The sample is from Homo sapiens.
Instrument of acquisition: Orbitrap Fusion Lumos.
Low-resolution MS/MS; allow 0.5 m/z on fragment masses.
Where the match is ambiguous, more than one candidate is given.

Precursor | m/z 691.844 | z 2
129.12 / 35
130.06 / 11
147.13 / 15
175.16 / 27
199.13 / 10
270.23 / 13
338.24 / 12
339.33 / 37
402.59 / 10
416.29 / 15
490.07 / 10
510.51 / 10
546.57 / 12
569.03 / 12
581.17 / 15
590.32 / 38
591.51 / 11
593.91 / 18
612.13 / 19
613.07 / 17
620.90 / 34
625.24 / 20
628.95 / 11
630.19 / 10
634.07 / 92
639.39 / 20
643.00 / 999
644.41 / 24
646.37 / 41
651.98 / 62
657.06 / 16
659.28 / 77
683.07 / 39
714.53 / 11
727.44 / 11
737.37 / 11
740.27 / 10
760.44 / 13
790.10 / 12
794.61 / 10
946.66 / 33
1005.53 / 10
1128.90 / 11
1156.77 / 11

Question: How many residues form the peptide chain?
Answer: Number of residues: 11.

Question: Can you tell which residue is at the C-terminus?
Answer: That is arginine (R).

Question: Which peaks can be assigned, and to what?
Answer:
m/z 175.16: y(1)
m/z 416.29: y(3)
m/z 646.37: y(5)
m/z 946.66: y(8)
m/z 737.37: b(6)
m/z 339.33: b(3)-H3PO4
m/z 639.39: b(6)-H3PO4
m/z 129.12: a(1)
m/z 643.00: p-H3PO4++
m/z 683.07: p-H2O++

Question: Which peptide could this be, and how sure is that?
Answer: RLS(ph)GKDTEQIR
Posterior probability: 99%